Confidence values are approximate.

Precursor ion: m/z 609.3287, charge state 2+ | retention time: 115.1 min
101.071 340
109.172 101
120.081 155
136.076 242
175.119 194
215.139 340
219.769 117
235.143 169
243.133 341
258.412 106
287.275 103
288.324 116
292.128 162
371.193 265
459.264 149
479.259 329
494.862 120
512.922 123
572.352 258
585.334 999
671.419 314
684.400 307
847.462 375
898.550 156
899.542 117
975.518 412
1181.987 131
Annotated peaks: 101.071 Imm-Q, 136.076 Imm-Y, 175.119 y1, 215.139 a2, 243.133 b2, 292.128 internal QY, 371.193 b3, 479.259 y8-H2O(2+), 585.334 y5, 684.400 y6, 847.462 y7, 975.518 y8
Best hit: LEQYVPALER
Conf.: confident, 99%
Not ruled out: -
Formula: C55H88N14O17
Theoretical neutral mass: 1216.6452 Da
Error: -1.9 ppm
Intensity explained: 66%
Backbone bonds with an ion: 5 of 9
Neutral mass: 1216.643 Da
Stretches of unproven order: L1-E2, P6-E9
Further peaks fit a co-eluting peptide: M(+15.99)GDGGIVIGNLR, 2+, precursor 609.32. Ions: 459.264 y4, 572.352 y5, 671.419 y6, 898.550 y9

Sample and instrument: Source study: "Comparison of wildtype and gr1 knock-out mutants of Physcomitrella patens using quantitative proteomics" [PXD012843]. The sample derives from Physcomitrium patens. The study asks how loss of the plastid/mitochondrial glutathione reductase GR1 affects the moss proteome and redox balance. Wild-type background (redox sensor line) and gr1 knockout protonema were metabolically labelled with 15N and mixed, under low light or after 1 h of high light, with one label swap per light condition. Conditions of this sample: material: protonema; treatment: high light; time: 1 h; mixed genotypes: wild type background (plastid roGFP2 sensor line) and gr1 knockout. Proteins were proteolysed with trypsin. The instrument in this experiment was Q Exactive; ions were fragmented by HCD.